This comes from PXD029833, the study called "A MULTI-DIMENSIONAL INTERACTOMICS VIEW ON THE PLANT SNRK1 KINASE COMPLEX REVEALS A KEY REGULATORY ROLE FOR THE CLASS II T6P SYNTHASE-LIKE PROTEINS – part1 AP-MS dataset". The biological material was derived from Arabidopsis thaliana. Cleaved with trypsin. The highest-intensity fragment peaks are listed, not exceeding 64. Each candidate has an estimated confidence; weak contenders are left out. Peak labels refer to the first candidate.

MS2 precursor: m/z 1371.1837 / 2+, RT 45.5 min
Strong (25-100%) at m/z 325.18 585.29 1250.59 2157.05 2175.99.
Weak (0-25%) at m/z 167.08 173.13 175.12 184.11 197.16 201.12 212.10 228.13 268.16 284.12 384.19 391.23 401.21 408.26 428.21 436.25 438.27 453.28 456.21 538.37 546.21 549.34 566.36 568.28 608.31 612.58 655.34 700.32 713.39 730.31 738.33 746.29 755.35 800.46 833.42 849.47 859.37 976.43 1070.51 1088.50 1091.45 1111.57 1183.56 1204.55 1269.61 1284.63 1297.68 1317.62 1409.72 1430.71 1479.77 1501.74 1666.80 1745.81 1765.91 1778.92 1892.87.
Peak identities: 175.12 y1 +R, 401.21 y3 +PE, 585.29 y5 +PS, 700.32 y6 +D, 976.43 y8 +FE, 1091.45 y9 +D, 1204.55 y10 +L, 1317.62 y11 +L, 1430.71 y12 +L, 1501.74 y13 +A, 1745.81 y15 +DE, 1892.87 y16 +F, 2175.99 y19 +PGE, 1088.50 y19²⁺, 1250.59 y22²⁺ +PNL, 453.28 b4, 566.36 b5 +L, 849.47 b8 +PGE, 1111.57 b10 +FD, 1765.91 b16, 2157.05 b19 +FED, 384.19 y3-NH3, 436.25 b4-NH3, 549.34 b5-NH3, 538.37 a5, 184.11 int. PN-CO, 212.10 int. PN, 228.13 int. NL, 268.16 int. LPG, 284.12 int. PGE, 325.18 int. LPN, 546.21 int. PGEFD
Sequence: KLPNLPGEFDEALLLDFEDPSPER
Estimated probability: 0.99
Error: -2.5 ppm
Bond coverage: 16 of 23
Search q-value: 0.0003
Measured neutral mass: 2740.353 Da